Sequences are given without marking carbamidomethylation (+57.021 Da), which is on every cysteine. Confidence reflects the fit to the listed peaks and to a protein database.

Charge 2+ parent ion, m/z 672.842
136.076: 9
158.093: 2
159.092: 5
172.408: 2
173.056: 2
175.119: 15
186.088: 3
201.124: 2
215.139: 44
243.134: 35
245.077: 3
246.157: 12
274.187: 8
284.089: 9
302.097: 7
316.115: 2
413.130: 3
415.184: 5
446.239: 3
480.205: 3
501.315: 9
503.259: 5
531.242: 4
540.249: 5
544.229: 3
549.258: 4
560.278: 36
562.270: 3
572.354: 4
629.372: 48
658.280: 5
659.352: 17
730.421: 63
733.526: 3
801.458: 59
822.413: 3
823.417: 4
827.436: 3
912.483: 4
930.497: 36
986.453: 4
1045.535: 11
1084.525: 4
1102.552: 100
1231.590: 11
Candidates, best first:
1. LEGDEATGANIVR (prob. 99%)
PTMs: none
Monoisotopic mass: 1343.6681 Da
Intensity explained: 78%
Bond coverage: 11 of 12
Measured neutral mass: 1343.669 Da
Residues the ladder does not order: N10-I11
Assigned peaks: 158.093 = y1-NH3+ | 173.056 = GD internal | 175.119 = y1+ | 186.088 = AN internal | 215.139 = a2+ | 243.134 = b2+ | 245.077 = DE internal | 274.187 = y2+ | 284.089 = EGD-H2O internal | 302.097 = EGD internal | 316.115 = DEA internal | 415.184 = b4+ | 501.315 = y4+ | 544.229 = b5+ | 572.354 = y5+ | 629.372 = y6+ | 730.421 = y7+ | 801.458 = y8+ | 912.483 = y9-H2O+ | 930.497 = y9+ | 1045.535 = y10+ | 1084.525 = y11-H2O+ | 1102.552 = y11+ | 1231.590 = y12+

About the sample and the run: The protein sample was treated with trypsin for digestion. The spectra come from Q Exactive, and fragmentation was by HCD.